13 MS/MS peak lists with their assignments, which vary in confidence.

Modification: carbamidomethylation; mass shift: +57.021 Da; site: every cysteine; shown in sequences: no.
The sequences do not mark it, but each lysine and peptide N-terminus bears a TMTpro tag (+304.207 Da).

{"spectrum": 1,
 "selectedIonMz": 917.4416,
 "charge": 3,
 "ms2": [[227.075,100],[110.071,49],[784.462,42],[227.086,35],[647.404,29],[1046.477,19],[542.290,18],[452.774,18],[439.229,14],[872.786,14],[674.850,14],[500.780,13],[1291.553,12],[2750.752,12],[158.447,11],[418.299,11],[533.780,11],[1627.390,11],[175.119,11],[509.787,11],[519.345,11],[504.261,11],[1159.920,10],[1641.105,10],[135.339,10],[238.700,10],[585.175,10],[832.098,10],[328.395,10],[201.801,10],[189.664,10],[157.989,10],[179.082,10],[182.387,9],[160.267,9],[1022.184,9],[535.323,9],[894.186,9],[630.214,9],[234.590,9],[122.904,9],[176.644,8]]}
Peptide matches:
* ITQHFSAEELEDEYVTDYTR - highly likely, 90%
Formula: C115[13C]7H181N27[15N]2O43
Peaks accounted for: immonium H (110.07), y1 (175.12), b1 (418.30), y3 (439.23), b6-H2O++ (500.78), b6++ (509.79), b2 (519.35), b3 (647.40), b4 (784.46), y8 (1046.48)

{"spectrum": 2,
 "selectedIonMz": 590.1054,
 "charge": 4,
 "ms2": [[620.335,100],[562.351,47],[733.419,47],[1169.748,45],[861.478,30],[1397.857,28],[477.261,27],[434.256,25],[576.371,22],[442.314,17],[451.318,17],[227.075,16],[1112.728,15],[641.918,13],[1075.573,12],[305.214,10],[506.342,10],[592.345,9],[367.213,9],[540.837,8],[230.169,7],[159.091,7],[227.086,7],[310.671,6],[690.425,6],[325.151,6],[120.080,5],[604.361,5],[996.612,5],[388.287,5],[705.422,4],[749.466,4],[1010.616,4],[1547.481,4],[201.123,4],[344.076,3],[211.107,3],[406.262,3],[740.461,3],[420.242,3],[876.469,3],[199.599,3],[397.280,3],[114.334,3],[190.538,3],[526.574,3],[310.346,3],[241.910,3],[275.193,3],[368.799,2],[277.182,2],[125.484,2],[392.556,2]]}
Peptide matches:
* EWLQVDLGTQKK - almost certain, 99%
Formula: C89[13C]21H180N20[15N]6O29
Peaks accounted for: immonium W (159.09), whole tag (305.21), a1 (406.26), b1 (434.26), y2++ (442.31), y1 (451.32), y3++ (506.34), y5-H2O++ (576.37), a2 (592.35), b2 (620.34), y6++ (641.92), y7-H2O++ (690.43), a3 (705.42), b3 (733.42), b4 (861.48), b6 (1075.57), y4 (1112.73), y5 (1169.75), y7 (1397.86)

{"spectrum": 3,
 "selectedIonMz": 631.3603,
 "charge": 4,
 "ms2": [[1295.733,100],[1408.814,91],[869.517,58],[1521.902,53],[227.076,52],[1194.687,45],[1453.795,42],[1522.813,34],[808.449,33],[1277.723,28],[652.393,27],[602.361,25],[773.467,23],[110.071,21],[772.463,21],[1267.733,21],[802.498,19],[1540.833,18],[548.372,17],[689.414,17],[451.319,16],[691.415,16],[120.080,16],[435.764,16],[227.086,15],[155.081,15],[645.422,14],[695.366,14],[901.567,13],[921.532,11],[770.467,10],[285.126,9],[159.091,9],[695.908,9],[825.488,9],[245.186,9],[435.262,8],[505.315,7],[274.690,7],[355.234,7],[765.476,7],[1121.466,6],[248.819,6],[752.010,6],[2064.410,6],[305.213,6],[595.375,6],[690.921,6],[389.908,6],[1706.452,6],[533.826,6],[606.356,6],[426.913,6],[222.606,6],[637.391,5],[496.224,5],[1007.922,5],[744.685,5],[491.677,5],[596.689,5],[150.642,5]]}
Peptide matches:
* VDAVLVTHAGADSLPGLNSLLR - highly likely, 90%
Formula: C105[13C]7H189N29[15N]2O34
Peaks accounted for: immonium H (110.07), whole tag (305.21), y8++ (435.26), y5 (602.36), b4 (689.41), y7 (772.46), b5 (802.50), y8 (869.52), b6 (901.57), b10 (1267.73), b12 (1453.80), b13-H2O (1522.81), b13 (1540.83)

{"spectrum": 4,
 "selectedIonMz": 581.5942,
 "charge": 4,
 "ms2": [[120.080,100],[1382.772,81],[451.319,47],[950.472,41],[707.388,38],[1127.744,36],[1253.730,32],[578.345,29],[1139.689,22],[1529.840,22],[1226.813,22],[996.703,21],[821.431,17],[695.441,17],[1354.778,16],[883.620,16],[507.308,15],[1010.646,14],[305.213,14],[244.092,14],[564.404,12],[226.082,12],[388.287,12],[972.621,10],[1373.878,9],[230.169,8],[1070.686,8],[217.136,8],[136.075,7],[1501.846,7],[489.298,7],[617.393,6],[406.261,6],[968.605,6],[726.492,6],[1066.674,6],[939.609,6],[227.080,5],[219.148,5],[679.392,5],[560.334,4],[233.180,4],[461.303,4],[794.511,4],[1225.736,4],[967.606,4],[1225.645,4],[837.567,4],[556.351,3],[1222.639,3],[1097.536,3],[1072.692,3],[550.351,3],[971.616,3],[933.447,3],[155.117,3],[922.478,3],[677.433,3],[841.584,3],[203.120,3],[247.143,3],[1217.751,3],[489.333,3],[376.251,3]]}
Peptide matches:
* TTAENEFVMLKK - almost certain, 99%
Formula: C86[13C]21H178N18[15N]6O29S
Peaks accounted for: immonium F (120.08), internal FV-CO (219.15), internal EN-H2O (226.08), internal EN (244.09), internal FV (247.14), whole tag (305.21), b1 (406.26), y1 (451.32), b2-H2O (489.30), b2 (507.31), a3 (550.35), b3-H2O (560.33), b3 (578.35), internal MLK (677.43), a4 (679.39), b4 (707.39), b5 (821.43), y2 (883.62), a6 (922.48), b6-NH3 (933.45), b6 (950.47), y3 (996.70), b7 (1097.54), y4 (1127.74), y5 (1226.81), y6 (1373.88)

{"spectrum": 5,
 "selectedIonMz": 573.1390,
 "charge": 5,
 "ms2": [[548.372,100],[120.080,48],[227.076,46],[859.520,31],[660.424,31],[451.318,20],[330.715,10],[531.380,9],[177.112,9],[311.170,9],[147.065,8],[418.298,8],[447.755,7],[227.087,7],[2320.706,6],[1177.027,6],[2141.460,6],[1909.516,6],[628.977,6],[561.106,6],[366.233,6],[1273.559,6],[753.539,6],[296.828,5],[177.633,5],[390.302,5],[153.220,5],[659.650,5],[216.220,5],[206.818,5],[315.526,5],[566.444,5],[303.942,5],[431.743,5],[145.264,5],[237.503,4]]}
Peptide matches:
* LLEAQLASGGVVDPVNSVFLPK - highly likely, 90%
Formula: C119[13C]14H219N27[15N]4O37
Peaks accounted for: immonium F (120.08), internal PVN (311.17), a1 (390.30), b1 (418.30), y1 (451.32), b2 (531.38), y2 (548.37), b3 (660.42), b5 (859.52)

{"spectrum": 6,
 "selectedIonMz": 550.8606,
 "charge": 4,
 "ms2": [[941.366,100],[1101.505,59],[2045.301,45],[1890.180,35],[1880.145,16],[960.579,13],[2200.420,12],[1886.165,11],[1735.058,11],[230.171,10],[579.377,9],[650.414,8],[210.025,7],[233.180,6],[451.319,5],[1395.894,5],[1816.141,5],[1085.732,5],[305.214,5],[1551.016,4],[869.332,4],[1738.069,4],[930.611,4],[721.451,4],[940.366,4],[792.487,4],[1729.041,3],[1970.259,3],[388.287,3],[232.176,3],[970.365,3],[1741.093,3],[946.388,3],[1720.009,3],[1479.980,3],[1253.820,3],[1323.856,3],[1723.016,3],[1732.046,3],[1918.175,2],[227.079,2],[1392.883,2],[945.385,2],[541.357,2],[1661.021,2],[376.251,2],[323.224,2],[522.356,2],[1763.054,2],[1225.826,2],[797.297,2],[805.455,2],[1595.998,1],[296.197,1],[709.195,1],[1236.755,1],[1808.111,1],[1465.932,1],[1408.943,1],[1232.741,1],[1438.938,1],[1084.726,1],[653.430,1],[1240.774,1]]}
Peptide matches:
* AKKPAAAAGAK - highly likely, 90%
Formula: C75[13C]28H178N18[15N]8O24
Peaks accounted for: whole tag (305.21), b1 (376.25), y1 (451.32), y2 (522.36), b8+++ (541.36), y3 (579.38), y4 (650.41), y5 (721.45), y6 (792.49), y8 (960.58), y9 (1392.88), b5 (1408.94), b6 (1479.98), b7 (1551.02), precursor (2200.42)

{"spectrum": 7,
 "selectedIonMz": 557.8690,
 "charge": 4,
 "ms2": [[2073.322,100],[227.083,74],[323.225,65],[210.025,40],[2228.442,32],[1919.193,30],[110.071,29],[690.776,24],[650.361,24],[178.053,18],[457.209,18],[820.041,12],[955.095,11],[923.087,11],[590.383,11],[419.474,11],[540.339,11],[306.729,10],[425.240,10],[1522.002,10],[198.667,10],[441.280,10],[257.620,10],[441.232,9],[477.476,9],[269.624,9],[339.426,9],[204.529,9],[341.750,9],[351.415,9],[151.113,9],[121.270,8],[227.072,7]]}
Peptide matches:
* SVVPEKPKK - about even, 60%
* something else - about even, 40%
Peaks accounted for: b3 (590.38), y6++ (820.04), precursor (2228.44)

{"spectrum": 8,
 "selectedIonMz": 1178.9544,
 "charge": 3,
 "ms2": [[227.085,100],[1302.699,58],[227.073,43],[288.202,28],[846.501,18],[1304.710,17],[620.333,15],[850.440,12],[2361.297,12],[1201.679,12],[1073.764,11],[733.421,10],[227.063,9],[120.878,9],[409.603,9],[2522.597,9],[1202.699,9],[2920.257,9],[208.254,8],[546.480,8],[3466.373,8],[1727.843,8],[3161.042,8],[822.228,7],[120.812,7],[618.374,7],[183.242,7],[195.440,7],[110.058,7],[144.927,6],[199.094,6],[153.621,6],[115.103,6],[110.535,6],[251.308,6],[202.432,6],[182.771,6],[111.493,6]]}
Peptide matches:
* WELLQQVNTSTGTNNLEPLLENYIGDLR - highly likely, 90%
Formula: C150[13C]7H249N39[15N]2O51
Peaks accounted for: y2 (288.20), b2 (620.33), b3 (733.42), b4 (846.50), y7 (850.44), b7 (1201.68), y11 (1302.70)

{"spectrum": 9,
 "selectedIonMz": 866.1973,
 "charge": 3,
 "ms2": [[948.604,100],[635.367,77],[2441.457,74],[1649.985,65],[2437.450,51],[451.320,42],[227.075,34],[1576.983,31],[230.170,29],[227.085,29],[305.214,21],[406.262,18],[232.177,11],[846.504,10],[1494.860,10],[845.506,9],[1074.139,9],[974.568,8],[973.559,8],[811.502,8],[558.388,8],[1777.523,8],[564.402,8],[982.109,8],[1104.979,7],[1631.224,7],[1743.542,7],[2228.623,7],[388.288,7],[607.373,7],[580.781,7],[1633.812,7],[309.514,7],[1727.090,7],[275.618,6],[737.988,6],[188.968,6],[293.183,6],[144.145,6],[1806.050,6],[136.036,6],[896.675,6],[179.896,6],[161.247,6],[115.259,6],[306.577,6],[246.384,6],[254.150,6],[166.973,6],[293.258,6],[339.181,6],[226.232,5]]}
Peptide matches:
* TTQPIQSVGKPSSIIK - highly likely, 90%
Formula: C98[13C]21H205N23[15N]6O33
Peaks accounted for: whole tag (305.21), b1 (406.26), y1 (451.32), y2 (564.40), a3 (607.37), b3 (635.37), b5 (845.51), y6 (948.60), b6 (973.56), b6 M+1 (974.57)

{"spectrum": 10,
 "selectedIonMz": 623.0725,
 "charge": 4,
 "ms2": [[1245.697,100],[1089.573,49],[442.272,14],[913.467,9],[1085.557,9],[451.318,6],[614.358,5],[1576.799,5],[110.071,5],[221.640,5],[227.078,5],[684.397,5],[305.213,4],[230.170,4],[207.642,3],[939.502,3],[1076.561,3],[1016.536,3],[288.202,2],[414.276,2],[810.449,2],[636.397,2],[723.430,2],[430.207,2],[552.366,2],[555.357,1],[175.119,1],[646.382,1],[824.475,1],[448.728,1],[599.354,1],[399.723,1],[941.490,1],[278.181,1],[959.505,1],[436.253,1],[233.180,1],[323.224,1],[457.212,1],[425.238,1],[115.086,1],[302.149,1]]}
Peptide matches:
* HLENDPGFQAHDTSGQK - almost certain, 99%
Formula: C95[13C]14H167N27[15N]4O35
Peaks accounted for: immonium H (110.07), b1++ (221.64), b2++ (278.18), internal PGF (302.15), whole tag (305.21), b4++ (399.72), a1 (414.28), internal PGFQ (430.21), b1 (442.27), b5-NH3++ (448.73), y1 (451.32), b2 (555.36), y3 (636.40), b3 (684.40), y4 (723.43), y5 (824.48), b5 (913.47), y6 (939.50), y7 (1076.56), y12 (1576.80)

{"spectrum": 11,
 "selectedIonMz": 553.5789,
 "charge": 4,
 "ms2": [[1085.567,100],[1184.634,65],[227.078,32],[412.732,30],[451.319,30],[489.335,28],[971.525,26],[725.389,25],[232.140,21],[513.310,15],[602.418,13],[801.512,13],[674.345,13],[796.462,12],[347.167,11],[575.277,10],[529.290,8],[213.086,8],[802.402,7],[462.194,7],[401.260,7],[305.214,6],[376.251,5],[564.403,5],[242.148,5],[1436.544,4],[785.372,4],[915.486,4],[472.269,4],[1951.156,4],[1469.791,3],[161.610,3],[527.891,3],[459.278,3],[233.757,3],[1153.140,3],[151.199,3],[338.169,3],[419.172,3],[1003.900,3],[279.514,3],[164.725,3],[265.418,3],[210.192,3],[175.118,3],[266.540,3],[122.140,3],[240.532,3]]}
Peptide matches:
* ALLQAILQTEDM[+15.9949]LK - almost certain, 99%
Formula: C86[13C]14H173N19[15N]4O29S
Peaks accounted for: whole tag (305.21), b1 (376.25), y1 (451.32), b2 (489.34), y2 (564.40), b3 (602.42), b5 (801.51)

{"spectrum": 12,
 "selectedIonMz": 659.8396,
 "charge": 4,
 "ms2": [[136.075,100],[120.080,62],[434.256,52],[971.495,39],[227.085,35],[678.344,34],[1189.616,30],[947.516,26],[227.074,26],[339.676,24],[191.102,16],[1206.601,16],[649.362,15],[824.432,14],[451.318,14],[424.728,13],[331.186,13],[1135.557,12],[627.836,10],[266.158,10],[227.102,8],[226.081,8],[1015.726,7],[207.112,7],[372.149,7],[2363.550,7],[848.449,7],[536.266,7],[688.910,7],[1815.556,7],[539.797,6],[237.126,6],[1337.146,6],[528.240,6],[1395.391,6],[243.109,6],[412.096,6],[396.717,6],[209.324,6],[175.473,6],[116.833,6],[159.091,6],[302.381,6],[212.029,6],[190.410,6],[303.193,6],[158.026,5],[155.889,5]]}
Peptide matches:
* EPM[+15.9949]IGVNQELAYFYPELFR - highly likely, 90%
Formula: C117[13C]7H183N25[15N]2O34S
Peaks accounted for: immonium F (120.08), immonium Y (136.08), internal PE (227.10), internal NQ (243.11), y5++ (331.19), internal NQE (372.15), b1 (434.26), b3 (678.34), y6 (824.43), b5 (848.45), b6 (947.52), y7 (971.50), b8 (1189.62)

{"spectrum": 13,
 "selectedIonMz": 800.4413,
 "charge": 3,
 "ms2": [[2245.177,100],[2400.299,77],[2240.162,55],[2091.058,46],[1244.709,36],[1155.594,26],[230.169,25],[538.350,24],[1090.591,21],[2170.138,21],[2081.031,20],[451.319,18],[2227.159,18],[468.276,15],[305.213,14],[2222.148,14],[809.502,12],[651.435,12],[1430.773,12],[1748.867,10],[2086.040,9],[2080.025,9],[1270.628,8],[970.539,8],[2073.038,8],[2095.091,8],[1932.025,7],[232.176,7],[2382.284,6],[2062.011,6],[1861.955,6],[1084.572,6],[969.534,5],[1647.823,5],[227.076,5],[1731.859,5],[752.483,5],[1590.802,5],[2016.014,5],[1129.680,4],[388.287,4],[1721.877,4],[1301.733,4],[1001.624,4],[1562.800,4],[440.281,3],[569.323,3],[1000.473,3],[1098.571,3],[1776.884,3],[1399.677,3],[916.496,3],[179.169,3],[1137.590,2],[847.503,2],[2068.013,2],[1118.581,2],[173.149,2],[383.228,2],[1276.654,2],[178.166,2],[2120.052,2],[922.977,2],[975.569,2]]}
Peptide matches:
* YTKQDGECGTLSK - almost certain, 99%
Formula: C85[13C]21H174N20[15N]6O33S
Peaks accounted for: whole tag (305.21), a1 (440.28), y1 (451.32), b1 (468.28), y2 (538.35), b2 (569.32), y3 (651.44), y4 (752.48), y5 (809.50), y6 (969.53), b3 (1001.62), y7 (1098.57), b4 (1129.68), y8-H2O (1137.59), y8 (1155.59), b5 (1244.71), y9 (1270.63), b6 (1301.73), b7 (1430.77), a8 (1562.80), b8 (1590.80), b9 (1647.82), b10-NH3 (1731.86), b10 (1748.87), b11 (1861.96), y12 (1932.03)

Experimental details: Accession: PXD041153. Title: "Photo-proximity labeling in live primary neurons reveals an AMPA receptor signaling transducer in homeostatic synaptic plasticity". Derived from Rattus norvegicus. Photo-proximity labeling with antibody-conjugated flavin photocatalysts was used in live primary rat neurons to biotinylate and recover proteins near the GluA1 subunit of AMPA receptors. Enriched proteins were quantified by TMT multiplexed proteomics to find interactors, leading to a calcium sensor involved in homeostatic plasticity. The enzyme used for digestion was trypsin. What were the spectra measured on? Orbitrap Exploris 480. Fragment peaks have been charge-reduced to 1+ wherever their charge could be determined.